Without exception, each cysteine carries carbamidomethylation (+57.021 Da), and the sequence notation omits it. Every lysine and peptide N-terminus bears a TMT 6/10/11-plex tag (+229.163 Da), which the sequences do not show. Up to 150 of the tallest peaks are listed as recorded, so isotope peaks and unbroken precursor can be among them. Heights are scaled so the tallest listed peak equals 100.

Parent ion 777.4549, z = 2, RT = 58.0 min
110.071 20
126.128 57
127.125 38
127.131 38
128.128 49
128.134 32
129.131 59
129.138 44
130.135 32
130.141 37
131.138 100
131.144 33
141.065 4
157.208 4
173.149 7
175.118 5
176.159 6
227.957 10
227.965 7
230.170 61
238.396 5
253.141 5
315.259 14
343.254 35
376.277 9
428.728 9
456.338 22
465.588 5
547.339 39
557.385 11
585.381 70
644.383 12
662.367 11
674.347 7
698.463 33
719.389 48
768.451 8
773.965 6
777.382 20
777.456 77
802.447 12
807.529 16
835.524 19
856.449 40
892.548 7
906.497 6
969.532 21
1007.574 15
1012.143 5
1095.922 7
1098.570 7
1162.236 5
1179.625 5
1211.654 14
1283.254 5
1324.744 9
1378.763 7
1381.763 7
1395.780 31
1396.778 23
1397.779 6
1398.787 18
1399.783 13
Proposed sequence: LLELHGDGGGK (prob. 0.99)
Modified residues: only the fixed ones
Mass error: -1.7 ppm
Backbone bonds with an ion: 8 of 10
Protein: Small ribosomal subunit protein eS1 (RpS3A, P55830)
Position in protein: 231-241
Species: Drosophila melanogaster
Observed mass: 1552.895 Da
Identified fragments: 110.07 H immonium, 126.13 reporter ion, 127.13 reporter ion, 127.13 reporter ion, 128.13 reporter ion, 128.13 reporter ion, 129.13 reporter ion, 129.14 reporter ion, 130.14 reporter ion, 130.14 reporter ion, 131.14 reporter ion, 131.14 reporter ion, 230.17 tag ion, 315.26 a1, 343.25 b1, 376.28 y1, 428.73 y7++, 456.34 b2, 547.34 y4, 557.39 a3, 585.38 b3, 662.37 y5, 698.46 b4, 719.39 y6, 768.45 precursor-H2O++, 777.46 precursor++, 807.53 a5, 835.52 b5, 856.45 y7, 892.55 b6, 969.53 y8, 1007.57 b7, 1098.57 y9, 1211.65 y10

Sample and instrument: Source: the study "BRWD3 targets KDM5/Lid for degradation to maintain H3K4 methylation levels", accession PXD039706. Biological source: Drosophila melanogaster. Sample conditions: material: embryos; time: 18-24 h after egg laying; extract: anti-HA immunoprecipitation; mixed conditions: BRWD3-HA IP and Oregon-R control IP, 3 replicates each. Digestion: trypsin. Setup: Orbitrap Fusion, HCD.